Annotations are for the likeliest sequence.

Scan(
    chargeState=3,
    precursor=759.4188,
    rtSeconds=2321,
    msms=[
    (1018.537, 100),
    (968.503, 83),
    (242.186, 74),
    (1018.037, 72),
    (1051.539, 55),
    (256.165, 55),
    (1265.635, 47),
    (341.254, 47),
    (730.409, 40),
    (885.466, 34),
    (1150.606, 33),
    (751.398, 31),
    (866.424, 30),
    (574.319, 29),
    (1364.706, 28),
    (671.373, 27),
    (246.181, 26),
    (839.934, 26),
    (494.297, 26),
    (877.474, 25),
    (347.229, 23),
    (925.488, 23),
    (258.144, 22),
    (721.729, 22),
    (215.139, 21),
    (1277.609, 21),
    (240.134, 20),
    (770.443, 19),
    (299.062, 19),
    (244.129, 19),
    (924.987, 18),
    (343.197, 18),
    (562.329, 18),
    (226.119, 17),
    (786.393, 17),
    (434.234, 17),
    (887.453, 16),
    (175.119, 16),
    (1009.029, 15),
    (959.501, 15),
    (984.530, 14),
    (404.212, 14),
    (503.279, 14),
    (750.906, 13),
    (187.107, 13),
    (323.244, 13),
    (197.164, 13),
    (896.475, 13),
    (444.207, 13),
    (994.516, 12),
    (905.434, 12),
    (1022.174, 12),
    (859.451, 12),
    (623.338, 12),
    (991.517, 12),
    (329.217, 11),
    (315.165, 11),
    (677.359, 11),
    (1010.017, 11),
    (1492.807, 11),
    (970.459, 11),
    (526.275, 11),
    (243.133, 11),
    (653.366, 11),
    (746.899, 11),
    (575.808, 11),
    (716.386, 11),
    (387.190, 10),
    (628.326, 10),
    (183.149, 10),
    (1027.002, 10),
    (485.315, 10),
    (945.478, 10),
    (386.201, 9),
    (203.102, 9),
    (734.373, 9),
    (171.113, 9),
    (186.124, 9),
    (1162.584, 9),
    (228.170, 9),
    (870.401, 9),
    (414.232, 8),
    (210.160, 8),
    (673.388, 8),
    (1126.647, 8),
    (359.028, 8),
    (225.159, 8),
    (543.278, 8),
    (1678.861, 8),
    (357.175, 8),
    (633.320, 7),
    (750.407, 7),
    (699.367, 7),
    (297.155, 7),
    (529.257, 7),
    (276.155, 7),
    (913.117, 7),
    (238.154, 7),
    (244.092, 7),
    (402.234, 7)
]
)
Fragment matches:
int. GL 171.113
int. GK 186.124
int. VS 187.107
b2-NH3 225.159
y2-H2O 228.170
int. EK-H2O 240.134
b2 242.186
int. DQ 244.092
int. KD 244.129
y2 246.181
int. EK 258.144
int. GEK-H2O 297.155
int. GEK 315.165
b3-H2O 323.244
y3-H2O 329.217
b3 341.254
int. KVD 343.197
y3 347.229
int. GLGE 357.175
int. GEKV 414.232
y4 494.297
y9++ 526.275
y10++ 575.808
y5 623.338
y11++ 633.320
y20+++ 721.729
y6-NH3 734.373
y13++ 746.899
y6 751.398
y15++ 839.934
y7 866.424
y16++ 896.475
y17++ 924.987
y17++ isotope 925.488
y18-H2O++ 959.501
y18++ 968.503
y8 994.516
y19-H2O++ 1009.029
y19++ 1018.037
y19++ isotope 1018.537
y9 1051.539
b11 1126.647
y10 1150.606
y11 1265.635
y12 1364.706
y13 1492.807
y15 1678.861
Top hit: IKVSGLGEKVDVGKDQEFTVK [near certain]
Modified residues: none; Elemental formula: C101H170N26O33; Backbone bonds with an ion: 18 of 20; Protein: Filamin-A (FLNA, P21333); Residues: 974-994; Protein's organism: Homo sapiens; Precursor neutral mass: 2275.235 Da; Stretches of unproven order: G7-E8, V20-K21

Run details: Sample species: Homo sapiens. The sample: clinical group: rheumatoid arthritis; material: CD14+ monocytes; method: LC-MS/MS Q Exactive. The proteins underwent trypsin digestion. Peptide fragmentation: HCD.